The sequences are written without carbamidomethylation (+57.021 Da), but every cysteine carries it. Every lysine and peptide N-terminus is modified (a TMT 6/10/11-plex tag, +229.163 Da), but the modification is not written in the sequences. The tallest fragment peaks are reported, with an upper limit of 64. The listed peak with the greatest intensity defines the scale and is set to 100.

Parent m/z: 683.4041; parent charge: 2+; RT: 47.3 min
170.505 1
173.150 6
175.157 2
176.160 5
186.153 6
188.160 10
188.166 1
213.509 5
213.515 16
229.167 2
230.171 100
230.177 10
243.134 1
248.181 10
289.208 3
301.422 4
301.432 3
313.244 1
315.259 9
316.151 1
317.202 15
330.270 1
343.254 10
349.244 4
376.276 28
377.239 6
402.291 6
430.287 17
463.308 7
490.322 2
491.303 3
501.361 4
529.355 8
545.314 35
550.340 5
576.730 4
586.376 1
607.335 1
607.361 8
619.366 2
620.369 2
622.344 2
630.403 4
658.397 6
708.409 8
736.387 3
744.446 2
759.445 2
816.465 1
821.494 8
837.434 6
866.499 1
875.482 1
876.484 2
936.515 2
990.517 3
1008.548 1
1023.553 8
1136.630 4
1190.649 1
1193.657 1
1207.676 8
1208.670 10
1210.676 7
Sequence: LSDITGSSK
Estimated confidence: 99%
Other contenders: none found
Mods: only the fixed ones; Chemical formula: C53[13C]8H106N12[15N]2O20; Calculated monoisotopic mass: 1364.7917 Da; Explained intensity: 58%; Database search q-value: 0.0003; Observed mass: 1364.794 Da; Order not fixed by the main ion series: none
Identified fragments:
intact tag: 230.17
a1: 315.26
SDI internal: 316.15
b1: 343.25
y1: 376.28
a2: 402.29
b2: 430.29
y2: 463.31
b3: 545.31
y3: 550.34
y4: 607.36
a4: 630.40
b4: 658.40
y5: 708.41
b5: 759.45
b6: 816.47
y6: 821.49
y7: 936.52
y8: 1023.55

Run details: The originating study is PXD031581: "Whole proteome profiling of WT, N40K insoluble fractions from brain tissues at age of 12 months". The sample under study is from Mus musculus. Recorded for this sample: run type: fraction series; material: hippocampus; time: 12 months of age; extract: RIPA-insoluble fraction (8 M urea, 2% SDS); tmt mix: wild type and N40K transgenic; fraction: 15. Proteolysis: trypsin. Instrument used: Q Exactive HF. Fragmentation used: HCD.